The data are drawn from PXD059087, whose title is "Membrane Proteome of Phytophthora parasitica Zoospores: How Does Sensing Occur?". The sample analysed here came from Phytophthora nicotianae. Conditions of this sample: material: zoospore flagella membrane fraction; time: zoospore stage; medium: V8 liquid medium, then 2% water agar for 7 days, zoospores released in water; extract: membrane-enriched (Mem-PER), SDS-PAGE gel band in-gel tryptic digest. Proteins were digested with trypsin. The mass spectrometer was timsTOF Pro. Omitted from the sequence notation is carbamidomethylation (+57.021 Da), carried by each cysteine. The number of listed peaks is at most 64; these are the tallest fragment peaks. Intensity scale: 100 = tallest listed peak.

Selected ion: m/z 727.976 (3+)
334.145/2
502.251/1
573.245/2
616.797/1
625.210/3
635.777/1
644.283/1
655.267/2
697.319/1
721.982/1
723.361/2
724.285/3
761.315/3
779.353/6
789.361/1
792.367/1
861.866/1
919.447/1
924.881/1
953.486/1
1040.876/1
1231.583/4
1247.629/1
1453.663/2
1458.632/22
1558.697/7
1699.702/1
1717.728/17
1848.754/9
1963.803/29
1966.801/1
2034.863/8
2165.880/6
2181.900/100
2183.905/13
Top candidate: FADMCVN[Deamidated]GRPEDQPEEMR - toss-up
Fragment annotation: 334.145 is b3 | 625.210 is b5 | 644.283 is y5-NH3 | 721.982 is prec-H2O+++ | 724.285 is b6 | 761.315 is b13++ | 779.353 is y13++ | 789.361 is y6 | 924.881 is y15++ | 1458.632 is y12 | 1699.702 is y14-H2O | 1717.728 is y14 | 1848.754 is y15 | 1963.803 is y16 | 2034.863 is y17 | 2181.900 is prec